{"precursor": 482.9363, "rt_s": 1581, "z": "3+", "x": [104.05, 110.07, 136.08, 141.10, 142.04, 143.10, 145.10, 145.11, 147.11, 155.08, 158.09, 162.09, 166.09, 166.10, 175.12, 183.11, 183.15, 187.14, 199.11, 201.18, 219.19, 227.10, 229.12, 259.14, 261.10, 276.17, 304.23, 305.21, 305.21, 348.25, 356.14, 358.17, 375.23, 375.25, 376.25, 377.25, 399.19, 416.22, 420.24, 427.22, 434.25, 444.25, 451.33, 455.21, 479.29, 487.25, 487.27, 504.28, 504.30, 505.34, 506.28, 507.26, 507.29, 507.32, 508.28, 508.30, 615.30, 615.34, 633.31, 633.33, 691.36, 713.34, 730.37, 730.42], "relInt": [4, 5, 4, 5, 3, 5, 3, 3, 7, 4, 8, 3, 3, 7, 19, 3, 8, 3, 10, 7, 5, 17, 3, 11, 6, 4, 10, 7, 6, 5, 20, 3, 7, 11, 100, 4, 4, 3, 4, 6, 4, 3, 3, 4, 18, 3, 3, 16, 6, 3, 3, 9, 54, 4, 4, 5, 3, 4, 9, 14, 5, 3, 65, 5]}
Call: [+304.2054]-AMPLPEEVTR
Match probability: 99%
Modifications: an iTRAQ 8-plex tag on the N-terminus; Monoisotopic mass: 1445.7855 Da; Error: +1.1 ppm; Matched intensity: 61%; Bond coverage: 7 of 9; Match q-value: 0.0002; Protein match: Tr-type G domain-containing protein (EFL1, A0ABI7XSQ3); Taxon: Felis catus; Measured neutral mass: 1445.787 Da
Labelled peaks: 376.25 [b1]; 730.37 [y6]; 507.29 [b2]; 356.14 [internal PEE]; 175.12 [y1]; 479.29 [a2]; 227.10 [internal PE]; 504.28 [y4]; 259.14 [y2-17]; 158.09 [y1-17]; 375.23 [y3]; 305.21 [tag ion]; 348.25 [a1]; 104.05 [imm M]; 276.17 [y2]; 713.34 [y6-17]; 487.25 [y4-17]; 615.30 [y5-18]

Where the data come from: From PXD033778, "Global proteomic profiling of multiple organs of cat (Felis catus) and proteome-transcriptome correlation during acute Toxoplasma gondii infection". Sample from Felis catus. The sample: time: 7 days post-infection. Proteolysis: trypsin. Instrument used: TripleTOF 5600.